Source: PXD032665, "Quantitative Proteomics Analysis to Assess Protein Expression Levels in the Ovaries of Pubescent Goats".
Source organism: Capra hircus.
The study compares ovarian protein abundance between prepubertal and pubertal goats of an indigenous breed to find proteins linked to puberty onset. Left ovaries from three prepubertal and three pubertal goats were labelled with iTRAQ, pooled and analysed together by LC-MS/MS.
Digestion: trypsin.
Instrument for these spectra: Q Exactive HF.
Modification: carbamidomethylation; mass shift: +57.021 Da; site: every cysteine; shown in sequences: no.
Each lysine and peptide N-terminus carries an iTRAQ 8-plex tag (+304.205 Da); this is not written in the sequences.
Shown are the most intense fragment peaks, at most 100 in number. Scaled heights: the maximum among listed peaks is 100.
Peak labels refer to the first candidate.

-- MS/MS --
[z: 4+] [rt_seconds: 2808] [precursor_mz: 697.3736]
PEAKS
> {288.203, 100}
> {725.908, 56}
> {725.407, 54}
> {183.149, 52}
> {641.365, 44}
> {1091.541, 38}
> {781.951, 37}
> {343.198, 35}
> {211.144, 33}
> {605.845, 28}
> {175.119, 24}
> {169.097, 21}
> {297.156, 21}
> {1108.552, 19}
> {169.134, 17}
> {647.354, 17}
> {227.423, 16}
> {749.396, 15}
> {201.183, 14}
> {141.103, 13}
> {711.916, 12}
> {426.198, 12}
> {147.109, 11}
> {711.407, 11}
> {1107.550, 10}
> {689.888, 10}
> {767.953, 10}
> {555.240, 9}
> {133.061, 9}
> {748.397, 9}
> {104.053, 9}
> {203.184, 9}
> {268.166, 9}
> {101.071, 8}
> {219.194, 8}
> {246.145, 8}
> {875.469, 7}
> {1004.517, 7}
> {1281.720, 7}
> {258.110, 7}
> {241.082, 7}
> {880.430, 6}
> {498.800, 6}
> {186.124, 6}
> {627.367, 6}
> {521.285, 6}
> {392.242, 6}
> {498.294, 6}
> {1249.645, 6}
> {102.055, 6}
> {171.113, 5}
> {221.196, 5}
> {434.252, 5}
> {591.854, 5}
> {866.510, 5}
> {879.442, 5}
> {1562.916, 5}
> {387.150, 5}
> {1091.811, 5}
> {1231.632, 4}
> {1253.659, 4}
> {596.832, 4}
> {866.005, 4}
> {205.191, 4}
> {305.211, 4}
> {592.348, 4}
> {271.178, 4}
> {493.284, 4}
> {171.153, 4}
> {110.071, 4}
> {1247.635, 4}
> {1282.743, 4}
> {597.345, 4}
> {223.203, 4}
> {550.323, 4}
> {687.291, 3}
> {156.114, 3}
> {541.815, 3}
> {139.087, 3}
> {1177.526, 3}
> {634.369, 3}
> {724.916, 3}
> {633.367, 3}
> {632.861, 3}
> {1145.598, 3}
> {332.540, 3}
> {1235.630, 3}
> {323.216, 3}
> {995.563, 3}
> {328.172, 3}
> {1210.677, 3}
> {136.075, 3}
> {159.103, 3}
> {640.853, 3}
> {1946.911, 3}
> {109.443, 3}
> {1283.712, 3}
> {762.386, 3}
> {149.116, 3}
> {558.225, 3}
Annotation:
133.061 y2
246.145 y3
343.198 y4
434.252 b1
498.294 b3++
541.815 b4++
1210.677 b5
605.845 b5++
1281.720 b6
641.365 b6++
689.888 b7++
725.407 b8++
1562.916 b9
781.951 b9++
866.005 b11++
596.832 b5-H2O++
597.345 b5-NH3++
632.861 b6-NH3++
268.166 PLG internal
297.156 QAP internal
387.150 QEE internal
426.198 PAQE internal
555.240 PAQEE internal
101.071 imm(Q)
102.055 imm(E)
104.053 imm(M)
305.211 intact tag
498.800 b3++ 13C
633.367 b6-NH3++ 13C
725.908 b8++ 13C
866.510 b11++ 13C
Candidate: EKESQAPALPAQEEMPVPLGG [99%]
Elemental formula: C108[13C]14H200N30[15N]2O39S
Monoisotopic mass: 2785.4782 Da
Error: -4.6 ppm
Share of listed intensity explained: 39%
Source protein: Apolipoprotein A-IV (APOA4, A0A452ED43)
Protein positions: 360-380
Residues the ladder does not order: K2-E3, P10-A11, Q12-V17
Probably co-isolated: SELDMLDIR (2+, m/z 698.37): y1 175.119, y2 288.203, b2 521.285, b3 634.369, y5 647.354, b4 749.396, b5 880.430, b7 1108.552